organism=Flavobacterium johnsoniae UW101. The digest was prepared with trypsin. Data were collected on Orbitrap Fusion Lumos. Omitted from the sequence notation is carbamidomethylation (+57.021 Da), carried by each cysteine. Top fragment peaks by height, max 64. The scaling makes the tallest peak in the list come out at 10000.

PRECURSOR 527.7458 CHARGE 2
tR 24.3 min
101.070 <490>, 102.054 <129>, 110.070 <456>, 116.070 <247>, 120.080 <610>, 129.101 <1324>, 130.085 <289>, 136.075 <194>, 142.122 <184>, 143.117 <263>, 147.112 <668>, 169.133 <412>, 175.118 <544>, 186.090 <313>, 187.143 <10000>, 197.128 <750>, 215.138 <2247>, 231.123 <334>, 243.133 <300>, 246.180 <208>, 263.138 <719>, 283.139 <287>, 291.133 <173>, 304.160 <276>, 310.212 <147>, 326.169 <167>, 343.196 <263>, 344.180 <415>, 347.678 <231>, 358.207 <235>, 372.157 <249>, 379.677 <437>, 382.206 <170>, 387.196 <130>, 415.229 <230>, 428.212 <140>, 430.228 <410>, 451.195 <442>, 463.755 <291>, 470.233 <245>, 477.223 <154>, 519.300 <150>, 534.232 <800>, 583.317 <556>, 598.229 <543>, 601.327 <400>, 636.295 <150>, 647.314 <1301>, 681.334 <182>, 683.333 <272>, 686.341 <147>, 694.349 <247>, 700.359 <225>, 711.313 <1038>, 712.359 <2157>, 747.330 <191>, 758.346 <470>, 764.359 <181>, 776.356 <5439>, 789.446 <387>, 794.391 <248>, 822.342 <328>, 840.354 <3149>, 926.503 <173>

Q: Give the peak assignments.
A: 102.05 -> immonium E | 175.12 -> y1 | 187.14 -> a2 | 197.13 -> b2-H2O | 215.14 -> b2 | 243.13 -> int. IE | 304.16 -> y2 | 326.17 -> b3-H2O | 344.18 -> b3 | 387.20 -> y3-CH4SO | 451.20 -> y3 | 477.22 -> y7²⁺ | 534.23 -> y4-CH4SO | 598.23 -> y4 | 647.31 -> y5-CH4SO | 711.31 -> y5 | 776.36 -> y6-CH4SO | 822.34 -> y6-H2O | 840.35 -> y6

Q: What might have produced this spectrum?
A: TIELM[Oxidation]M[Oxidation]ER
Match confidence: secure

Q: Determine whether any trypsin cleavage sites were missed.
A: None.

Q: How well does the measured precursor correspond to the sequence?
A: The theoretical m/z is 527.7490, which gives an error of -6.1 ppm.

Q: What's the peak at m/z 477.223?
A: At m/z 477.223: y7²⁺, corresponding to the last 7 residues (IELMMER), charge 2+.